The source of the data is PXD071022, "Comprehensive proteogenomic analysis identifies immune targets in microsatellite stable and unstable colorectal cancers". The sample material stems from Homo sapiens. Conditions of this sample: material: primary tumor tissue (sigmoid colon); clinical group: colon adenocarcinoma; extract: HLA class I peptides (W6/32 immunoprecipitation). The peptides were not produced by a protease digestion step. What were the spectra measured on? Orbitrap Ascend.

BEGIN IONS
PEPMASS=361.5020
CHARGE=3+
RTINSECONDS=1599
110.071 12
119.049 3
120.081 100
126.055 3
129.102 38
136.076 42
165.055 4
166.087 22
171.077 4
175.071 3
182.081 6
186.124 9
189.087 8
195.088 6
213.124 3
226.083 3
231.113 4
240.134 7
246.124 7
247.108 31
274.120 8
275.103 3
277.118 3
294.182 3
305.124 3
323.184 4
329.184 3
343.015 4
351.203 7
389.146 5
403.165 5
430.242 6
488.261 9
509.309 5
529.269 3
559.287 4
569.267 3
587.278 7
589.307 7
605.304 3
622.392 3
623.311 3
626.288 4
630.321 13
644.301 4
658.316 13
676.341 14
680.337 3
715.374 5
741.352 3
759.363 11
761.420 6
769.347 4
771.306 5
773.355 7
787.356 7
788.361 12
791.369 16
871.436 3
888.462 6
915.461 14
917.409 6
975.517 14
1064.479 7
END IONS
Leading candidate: QYDSTHGKF
Probability: 99%
Close rivals: none
Calculated monoisotopic mass: 1081.4829 Da | Error: +1.2 ppm | Cleavages seen: 7 of 8 | Precursor neutral mass: 1081.484 Da | Order taken from the database: Q1-Y2
Assigned peaks:
110.071 → imm H
120.081 → imm F
136.076 → imm Y
166.087 → y1
171.077 → int. ST-H2O
186.124 → int. GK
189.087 → int. ST
195.088 → int. HG
274.120 → b2-H2O
275.103 → b2-NH3
294.182 → y2
323.184 → int. HGK
351.203 → y3
389.146 → b3-H2O
488.261 → y4
589.307 → y5
676.341 → y6
771.306 → b7-H2O
773.355 → y7-H2O
791.369 → y7
917.409 → b8